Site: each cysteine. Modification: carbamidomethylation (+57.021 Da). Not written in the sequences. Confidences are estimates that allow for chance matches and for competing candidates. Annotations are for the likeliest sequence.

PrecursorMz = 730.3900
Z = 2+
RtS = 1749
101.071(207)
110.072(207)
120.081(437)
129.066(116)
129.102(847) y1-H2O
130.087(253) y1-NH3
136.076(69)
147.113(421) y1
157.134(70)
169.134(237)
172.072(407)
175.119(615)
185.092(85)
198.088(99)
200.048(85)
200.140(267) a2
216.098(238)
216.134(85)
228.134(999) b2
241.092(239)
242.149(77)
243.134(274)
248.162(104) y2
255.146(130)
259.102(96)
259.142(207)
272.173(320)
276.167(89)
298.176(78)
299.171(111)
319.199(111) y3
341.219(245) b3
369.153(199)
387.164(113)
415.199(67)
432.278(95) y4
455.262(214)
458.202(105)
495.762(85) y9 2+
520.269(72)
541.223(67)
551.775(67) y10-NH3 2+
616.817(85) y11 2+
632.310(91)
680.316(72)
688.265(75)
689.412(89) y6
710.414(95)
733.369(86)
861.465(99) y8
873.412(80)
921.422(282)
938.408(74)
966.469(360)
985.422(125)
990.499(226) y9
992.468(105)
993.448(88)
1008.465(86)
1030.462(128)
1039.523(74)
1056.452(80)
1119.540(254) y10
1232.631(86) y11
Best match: [Carbamyl]-AIIEEGDKEIATK (good, 90%)
Modified residues: carbamylation on the N-terminus | Chemical formula: C62H106N16O24 | Calculated mass: 1458.7566 Da | Precursor error: +6.1 ppm | Backbone bonds with an ion: 9 of 12 | From protein: DnaJ homolog subfamily C member 13 (DNAJC13, O75165) | Location: 587-599 | Protein's organism: Homo sapiens | Precursor neutral mass: 1458.765 Da

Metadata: The sample was sourced from Homo sapiens. Recorded for this sample: material: lung tissue; clinical group: adjacent non-tumor lung; method: label-free LC-MS/MS, Q Exactive, basic reversed-phase fractionation; fraction: bRPLC fraction 10. The proteins underwent trypsin digestion. Fragmentation method: HCD.